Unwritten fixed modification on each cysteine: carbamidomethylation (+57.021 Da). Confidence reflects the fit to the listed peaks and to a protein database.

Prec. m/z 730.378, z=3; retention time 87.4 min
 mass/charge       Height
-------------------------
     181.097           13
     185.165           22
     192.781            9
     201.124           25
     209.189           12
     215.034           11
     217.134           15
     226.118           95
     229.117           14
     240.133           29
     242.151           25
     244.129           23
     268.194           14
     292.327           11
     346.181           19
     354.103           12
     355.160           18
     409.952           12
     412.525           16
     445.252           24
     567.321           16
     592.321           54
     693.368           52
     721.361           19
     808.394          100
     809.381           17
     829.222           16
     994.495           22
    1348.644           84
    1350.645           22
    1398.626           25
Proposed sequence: GSVIDLQKPAGESVDTFVNGR
Confidence in the match: high
Monoisotopic mass: 2188.1124 Da
Share of listed intensity explained: 66%
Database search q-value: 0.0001
Precursor neutral mass: 2188.112 Da
Order not fixed by the main ion series: G1-V3, I4-K8, P9-E12, S13-V14, N19-R21
Peak identities:
| m/z | ion |
|---|---|
| 346.181 | y3 |
| 445.252 | y4 |
| 592.321 | y5 |
| 693.368 | y6 |
| 808.394 | y7 |
| 994.495 | y9 |
| 1348.644 | y13 |
| 244.129 | b3 |
| 226.118 | b3-H2O |
| 201.124 | internal ID-CO |
| 229.117 | internal ID |
| 242.151 | internal LQ |
| 355.160 | internal PAGE |

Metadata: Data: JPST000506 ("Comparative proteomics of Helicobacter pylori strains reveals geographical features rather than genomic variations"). Recorded for this sample: organism: Helicobacter pylori. Proteins were digested with trypsin.